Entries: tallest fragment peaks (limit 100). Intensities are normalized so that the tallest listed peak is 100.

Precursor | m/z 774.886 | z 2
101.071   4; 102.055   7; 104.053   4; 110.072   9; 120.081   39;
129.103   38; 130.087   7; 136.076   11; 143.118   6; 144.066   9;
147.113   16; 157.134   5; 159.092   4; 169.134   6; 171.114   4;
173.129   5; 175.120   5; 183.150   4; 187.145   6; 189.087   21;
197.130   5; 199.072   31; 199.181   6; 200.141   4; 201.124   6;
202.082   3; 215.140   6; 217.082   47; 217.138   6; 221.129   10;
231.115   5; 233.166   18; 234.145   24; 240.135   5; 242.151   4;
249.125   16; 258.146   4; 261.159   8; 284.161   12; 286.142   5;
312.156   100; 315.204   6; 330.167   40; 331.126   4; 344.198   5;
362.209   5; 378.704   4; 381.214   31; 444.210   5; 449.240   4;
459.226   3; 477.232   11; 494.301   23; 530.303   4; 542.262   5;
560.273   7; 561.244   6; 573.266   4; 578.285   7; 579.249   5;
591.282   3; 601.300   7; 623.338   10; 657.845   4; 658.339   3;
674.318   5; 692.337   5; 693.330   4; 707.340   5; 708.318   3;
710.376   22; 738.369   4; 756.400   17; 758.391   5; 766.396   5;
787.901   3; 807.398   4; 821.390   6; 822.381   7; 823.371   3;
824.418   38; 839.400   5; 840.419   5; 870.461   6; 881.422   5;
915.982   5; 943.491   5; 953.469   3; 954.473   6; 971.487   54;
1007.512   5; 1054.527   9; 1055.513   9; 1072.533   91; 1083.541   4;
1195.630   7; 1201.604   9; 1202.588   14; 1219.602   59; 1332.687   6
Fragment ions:
* 147.113 = y1
* 234.145 = y2
* 381.214 = y3
* 494.301 = y4
* 623.338 = y5
* 710.376 = y6
* 824.418 = y7
* 971.487 = y8
* 1072.533 = y9
* 1219.602 = y10
* 1332.687 = y11
* 217.082 = b2
* 330.167 = b3
* 477.232 = b4
* 578.285 = b5
* 839.400 = b7
* 129.103 = y1-H2O
* 130.087 = y1-NH3
* 807.398 = y7-NH3
* 953.469 = y8-H2O
* 1054.527 = y9-H2O
* 1055.513 = y9-NH3
* 601.300 = y10-H2O++
* 657.845 = y11-H2O++
* 658.339 = y11-NH3++
* 199.072 = b2-H2O
* 312.156 = b3-H2O
* 459.226 = b4-H2O
* 560.273 = b5-H2O
* 707.340 = b6-H2O
* 821.390 = b7-H2O
* 189.087 = a2
* 449.240 = a4
* 187.145 = int(TL-CO)
* 197.130 = int(TL-H2O)
* 202.082 = int(NS)
* 215.140 = int(TL)
* 221.129 = int(FT-CO)
* 231.115 = int(FT-H2O)
* 233.166 = int(LF-CO)
* 249.125 = int(FT)
* 261.159 = int(LF)
* 331.126 = int(NSE)
* 344.198 = int(TLF-H2O)
* 362.209 = int(TLF)
* 444.210 = int(NSEL)
* 102.055 = Imm-E
* 120.081 = Imm-F
Interpretation: DTLFTFNSELFSK (very high, 99%)
Calculated mass: 1547.7508 Da
Intensity explained: 75%
Bond coverage: 11 of 12
Protein: Probable chemotaxis-related protein (MMP0932, Q6LYQ6)
Residues: 192-204
Organism: Methanococcus maripaludis
Observed mass: 1547.757 Da

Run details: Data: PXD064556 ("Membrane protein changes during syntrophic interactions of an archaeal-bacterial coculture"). Organisms in this study: Nitratidesulfovibrio vulgaris str. Hildenborough and Methanococcus maripaludis S2. Conditions of this sample: treatment: monoculture; material: whole cells; medium: CCMA medium, anaerobic, 37 °C; time: stationary phase. Cleaved with trypsin. Run on Orbitrap Exploris 480, fragmented with HCD.